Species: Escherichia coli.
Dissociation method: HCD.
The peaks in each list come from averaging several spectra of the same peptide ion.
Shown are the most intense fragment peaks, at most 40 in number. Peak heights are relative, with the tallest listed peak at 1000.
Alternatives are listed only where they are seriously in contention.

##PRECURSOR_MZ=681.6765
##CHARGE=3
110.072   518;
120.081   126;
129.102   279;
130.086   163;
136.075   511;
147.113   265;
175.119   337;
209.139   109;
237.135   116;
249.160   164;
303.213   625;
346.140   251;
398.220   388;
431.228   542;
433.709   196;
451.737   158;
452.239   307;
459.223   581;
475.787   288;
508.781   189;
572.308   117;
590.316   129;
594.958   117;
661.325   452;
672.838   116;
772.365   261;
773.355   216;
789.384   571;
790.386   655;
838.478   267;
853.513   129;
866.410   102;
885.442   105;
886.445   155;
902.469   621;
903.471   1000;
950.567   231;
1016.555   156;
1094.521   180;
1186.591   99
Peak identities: 147.113 = y1 +K, 838.478 = y8, 1186.591 = y11 +SC[+57.0215]T, 594.958 = y17^3, 398.220 = b3 +FLH, 129.102 = y1-18, 130.086 = y1-17, 790.386 = b15-18^2, 110.072 = Imm-H, 120.081 = Imm-F
Leading candidate: FLHVGTAMSC[+57.0215]TPHTGSLVK
Probability: 60%
Alternative assignments: something else (40%)